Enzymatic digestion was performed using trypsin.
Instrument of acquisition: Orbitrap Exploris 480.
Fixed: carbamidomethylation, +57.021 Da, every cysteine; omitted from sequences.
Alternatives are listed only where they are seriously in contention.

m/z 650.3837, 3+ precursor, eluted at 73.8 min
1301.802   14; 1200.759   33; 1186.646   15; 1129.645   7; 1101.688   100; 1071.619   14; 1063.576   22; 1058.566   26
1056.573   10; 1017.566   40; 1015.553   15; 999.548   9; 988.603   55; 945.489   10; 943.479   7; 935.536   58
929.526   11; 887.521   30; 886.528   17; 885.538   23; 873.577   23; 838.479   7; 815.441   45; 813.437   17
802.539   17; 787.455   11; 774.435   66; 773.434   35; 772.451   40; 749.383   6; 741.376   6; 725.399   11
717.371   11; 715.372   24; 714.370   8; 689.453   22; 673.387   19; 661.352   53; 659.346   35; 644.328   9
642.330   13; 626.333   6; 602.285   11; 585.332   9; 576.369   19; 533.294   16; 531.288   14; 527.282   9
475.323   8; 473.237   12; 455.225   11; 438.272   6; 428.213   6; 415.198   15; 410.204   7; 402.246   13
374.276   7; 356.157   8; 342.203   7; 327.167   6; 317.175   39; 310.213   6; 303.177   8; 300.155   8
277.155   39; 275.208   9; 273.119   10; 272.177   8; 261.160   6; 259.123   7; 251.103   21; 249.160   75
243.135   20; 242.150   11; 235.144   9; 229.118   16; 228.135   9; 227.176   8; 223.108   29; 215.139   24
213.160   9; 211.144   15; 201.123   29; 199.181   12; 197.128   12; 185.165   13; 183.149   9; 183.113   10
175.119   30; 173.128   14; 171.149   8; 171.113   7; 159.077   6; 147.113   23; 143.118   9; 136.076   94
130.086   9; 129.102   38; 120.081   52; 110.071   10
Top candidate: IYVTGNTVIDALLTTVKK
Conf.: high, 99%
Chemical formula: C89H153N21O27; Calculated mass: 1948.1245 Da; Mass error: +2.5 ppm; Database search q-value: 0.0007; Neutral mass: 1948.129 Da
Explained peaks: 147.11 is y_1 | 275.21 is y_2 | 374.28 is y_3 | 475.32 is y_4 | 576.37 is y_5 | 689.45 is y_6 | 802.54 is y_7 | 873.58 is y_8 | 988.60 is y_9 | 1101.69 is y_10 | 1200.76 is y_11 | 1301.80 is y_12 | 787.46 is y_15 2+ | 277.16 is b_2 | 749.38 is b_7 | 129.10 is y_1-H2O | 130.09 is y_1-NH3 | 249.16 is a_2 | 273.12 is int. TGN | 300.16 is int. IDA | 136.08 is immonium Y
Probable co-eluting peptide: IDWLVEQGIVK, 2+, precursor 650.37. Ions: 229.12 is b_2 | 415.20 is b_3 | 673.39 is y_6 | 772.45 is y_7 | 885.54 is y_8 | 1071.62 is y_9 | 1186.65 is y_10